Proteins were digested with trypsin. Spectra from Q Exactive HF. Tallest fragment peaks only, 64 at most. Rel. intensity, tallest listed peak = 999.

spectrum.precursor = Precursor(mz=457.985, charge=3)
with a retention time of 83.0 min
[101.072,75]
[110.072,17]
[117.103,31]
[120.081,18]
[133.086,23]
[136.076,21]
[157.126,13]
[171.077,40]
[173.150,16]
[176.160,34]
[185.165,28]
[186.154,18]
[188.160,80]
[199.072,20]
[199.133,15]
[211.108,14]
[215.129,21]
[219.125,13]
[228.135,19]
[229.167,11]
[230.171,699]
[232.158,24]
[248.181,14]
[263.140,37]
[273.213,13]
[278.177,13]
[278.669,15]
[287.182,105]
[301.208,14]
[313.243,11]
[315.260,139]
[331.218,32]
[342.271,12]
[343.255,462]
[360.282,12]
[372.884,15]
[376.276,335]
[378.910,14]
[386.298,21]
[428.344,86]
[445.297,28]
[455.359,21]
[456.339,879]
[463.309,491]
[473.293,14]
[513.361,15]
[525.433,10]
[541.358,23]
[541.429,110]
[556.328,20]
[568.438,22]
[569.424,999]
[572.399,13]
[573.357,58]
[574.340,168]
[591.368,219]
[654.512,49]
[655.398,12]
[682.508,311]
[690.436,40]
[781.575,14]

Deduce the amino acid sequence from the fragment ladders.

A neutral mass of 1370.933 Da follows from the precursor at m/z 457.985 with charge 3+.

Starting from water plus a proton (19.018), the y series reads from the C-terminus:
y1 376.276: +357.258 = K(+229.16)
y2 463.309: +87.033 = S
y3 591.368: +128.059 = Q
y4 690.436: +99.068 = V
MH+ exceeds the last y ion by 681.50, corresponding to a gap that this step does not resolve

The b series goes from the N-terminus, and its starting value is a proton (1.007):
b1 343.255: +342.248 = L/I with the terminal +229.16
b2 456.339: +113.084 = L/I
b3 569.424: +113.085 = L/I
b4 682.508: +113.084 = L/I
b5 781.575: +99.067 = V
Last b ion to whole peptide (MH+, less water): 572.35 = a gap that this step does not resolve

The peptide [+229.1629]-LLLLVQSK[+229.1629] is the match, with a theoretical mass of 1370.927 Da. The ladders do not distinguish L from I.

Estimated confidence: 99%
Fragment matches: 101.072 = immonium Q | 228.135 = int. VQ | 230.171 = whole tag | 232.158 = y2^2 | 287.182 = y3-H2O^2 | 315.260 = a1 | 343.255 = b1 | 376.276 = y1 | 428.344 = a2 | 445.297 = y2-H2O | 456.339 = b2 | 463.309 = y2 | 541.429 = a3 | 569.424 = b3 | 573.357 = y3-H2O | 574.340 = y3-NH3 | 591.368 = y3 | 654.512 = a4 | 682.508 = b4 | 690.436 = y4 | 781.575 = b5